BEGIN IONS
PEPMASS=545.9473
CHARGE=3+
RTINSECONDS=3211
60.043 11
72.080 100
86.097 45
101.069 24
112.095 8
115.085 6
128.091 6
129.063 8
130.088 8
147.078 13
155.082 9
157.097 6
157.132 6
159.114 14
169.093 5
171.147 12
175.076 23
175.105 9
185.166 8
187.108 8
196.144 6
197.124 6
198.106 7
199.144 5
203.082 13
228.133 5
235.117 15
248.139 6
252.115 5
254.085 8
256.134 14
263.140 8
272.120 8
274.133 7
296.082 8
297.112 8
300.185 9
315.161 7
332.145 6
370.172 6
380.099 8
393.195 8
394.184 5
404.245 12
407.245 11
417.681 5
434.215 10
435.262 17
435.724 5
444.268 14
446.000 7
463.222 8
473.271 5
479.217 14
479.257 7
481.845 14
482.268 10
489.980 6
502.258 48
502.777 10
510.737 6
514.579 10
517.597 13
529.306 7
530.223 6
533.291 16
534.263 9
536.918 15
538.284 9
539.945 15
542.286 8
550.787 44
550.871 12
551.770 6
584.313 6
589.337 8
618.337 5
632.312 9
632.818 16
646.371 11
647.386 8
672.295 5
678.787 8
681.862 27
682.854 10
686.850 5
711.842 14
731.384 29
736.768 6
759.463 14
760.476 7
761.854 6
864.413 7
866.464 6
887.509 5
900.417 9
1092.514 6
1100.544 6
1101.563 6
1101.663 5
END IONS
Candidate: SSVVYPHNYGFIPR
Posterior probability: 0.99
Next best: nothing close
PTMs: none | Calculated mass: 1634.8205 Da | Cleavages seen: 7 of 13 | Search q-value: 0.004 | Neutral mass: 1634.820 Da | Peptide ends: one end was not made by the enzyme
Labelled peaks: immonium V = 72.080, immonium L/I = 86.097, a2 = 147.078, y8 2+ = 502.258, p-H2O 3+ = 539.945, y9 2+ = 550.787, y5 = 589.337, y10 2+ = 632.312, y11 2+ = 681.862, y12 2+ = 731.384, y7 = 866.464, y9 = 1100.544

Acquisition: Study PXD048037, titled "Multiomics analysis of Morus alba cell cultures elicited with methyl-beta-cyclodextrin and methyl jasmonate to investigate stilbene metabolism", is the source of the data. The sample originates from Morus alba. Recorded for this sample: material: suspension culture cells; extract: total protein, phenol extraction, tryptic digest; treatment: control (unelicited); time: 24 h. Protease: trypsin. Instrument used: 6550 iFunnel Q-TOF LC/MS. Fragmentation used: CID.